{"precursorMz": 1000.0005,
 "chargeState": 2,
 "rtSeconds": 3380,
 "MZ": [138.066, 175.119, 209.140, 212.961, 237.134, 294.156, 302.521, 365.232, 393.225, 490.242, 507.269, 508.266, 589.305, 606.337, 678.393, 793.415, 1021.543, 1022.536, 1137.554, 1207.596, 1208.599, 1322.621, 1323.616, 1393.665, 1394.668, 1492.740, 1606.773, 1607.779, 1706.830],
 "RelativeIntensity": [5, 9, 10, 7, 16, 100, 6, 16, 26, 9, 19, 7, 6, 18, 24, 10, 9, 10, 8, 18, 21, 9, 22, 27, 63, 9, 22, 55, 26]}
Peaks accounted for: 175.119 (y1) | 678.393 (y6) | 793.415 (y7) | 1207.596 (y11) | 1322.621 (y12) | 1393.665 (y13) | 1492.740 (y14) | 1606.773 (y15) | 294.156 (b3) | 393.225 (b4) | 507.269 (b5) | 606.337 (b6) | 490.242 (b5-NH3) | 589.305 (b6-NH3) | 365.232 (a4) | 209.140 (int(HV-CO)) | 237.134 (int(HV)) | 1208.599 (y11 iso1)
Top candidate: VGHVNVADADLDDAVYVAR
P(correct): 99%
Other candidates: none
Mods: none; Formula: C86H135N25O30; Monoisotopic mass: 1997.9807 Da; Precursor error: +2.9 ppm; Matched intensity: 63%; Backbone bonds with an ion: 9 of 18; Precursor neutral mass: 1997.986 Da; Residues the ladder does not order: V1-H3, A9-D12, A14-A18

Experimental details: The sample was obtained from Microbacterium sp. Proteolytic enzyme: trypsin. Data acquired on Q Exactive HF.